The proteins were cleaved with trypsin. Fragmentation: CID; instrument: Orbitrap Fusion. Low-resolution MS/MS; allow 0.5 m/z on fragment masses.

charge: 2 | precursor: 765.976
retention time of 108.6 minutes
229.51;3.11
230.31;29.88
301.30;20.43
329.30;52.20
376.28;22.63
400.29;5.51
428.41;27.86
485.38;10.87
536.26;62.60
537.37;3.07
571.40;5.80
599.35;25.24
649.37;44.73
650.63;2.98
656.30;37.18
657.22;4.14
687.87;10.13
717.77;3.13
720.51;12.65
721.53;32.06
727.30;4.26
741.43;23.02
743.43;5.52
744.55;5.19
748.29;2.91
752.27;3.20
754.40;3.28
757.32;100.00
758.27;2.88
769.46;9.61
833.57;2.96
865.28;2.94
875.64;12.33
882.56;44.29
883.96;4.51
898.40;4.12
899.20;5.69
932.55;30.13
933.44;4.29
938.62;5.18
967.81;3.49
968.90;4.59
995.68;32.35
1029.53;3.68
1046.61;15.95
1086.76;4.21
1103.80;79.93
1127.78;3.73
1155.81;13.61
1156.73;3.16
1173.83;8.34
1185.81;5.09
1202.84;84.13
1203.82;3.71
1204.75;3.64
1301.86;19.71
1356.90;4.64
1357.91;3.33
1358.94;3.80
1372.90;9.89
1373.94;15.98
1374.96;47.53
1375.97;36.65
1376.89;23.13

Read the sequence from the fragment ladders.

The precursor is at m/z 765.976, its charge is 2+, and its neutral mass is 1529.937 Da.

y series | from C-terminus | start H2O + H+ (19.018):
y1 376.28: +357.26 = K(+229.16)
y2 536.26: +159.98 = C(+57.02)
y3 649.37: +113.11 = L/I
y5 875.64: +226.27 = a gap (could be E + P, or L/I + L/I, in either order)
y6 932.55: +56.91 = G
y7 1046.61: +114.06 = N
y8 1103.80: +57.19 = G
y9 1202.84: +99.04 = V
Taking the last y ion from MH+ leaves 328.10 = V with the terminal +229.16

Beginning at a proton (1.007), read the b ions from the N-terminus:
b1 329.30: +328.29 = V with the terminal +229.16
b2 428.41: +99.11 = V
b3 485.38: +56.97 = G
b4 599.35: +113.97 = N
b5 656.30: +56.95 = G
b6 769.46: +113.16 = L/I
b7 882.56: +113.10 = L/I
b8 995.68: +113.12 = L/I
b9 1155.81: +160.13 = C(+57.02)
Mass difference, last b ion to MH+ minus H2O: 357.12 = K(+229.16)

The peptide [TMT6plex]-VVGNGILLC[Carbamidomethyl]K[TMT6plex] is the match, with a theoretical mass of 1529.937 Da. Note that the steps do not separate L from I.

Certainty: confident, 99%
Identified fragments: 301.30 -> a1 | 329.30 -> b1 | 376.28 -> y1 | 400.29 -> a2 | 428.41 -> b2 | 485.38 -> b3 | 536.26 -> y2 | 537.37 -> y2 13C | 571.40 -> a4 | 599.35 -> b4 | 649.37 -> y3 | 656.30 -> b5 | 657.22 -> b5 13C | 741.43 -> a6 | 757.32 -> prec-18^2+ | 769.46 -> b6 | 875.64 -> y5 | 882.56 -> b7 | 932.55 -> y6 | 933.44 -> y6 13C | 995.68 -> b8 | 1029.53 -> y7-17 | 1046.61 -> y7 | 1103.80 -> y8 | 1127.78 -> a9 | 1155.81 -> b9 | 1156.73 -> b9 13C | 1202.84 -> y9 | 1203.82 -> y9 13C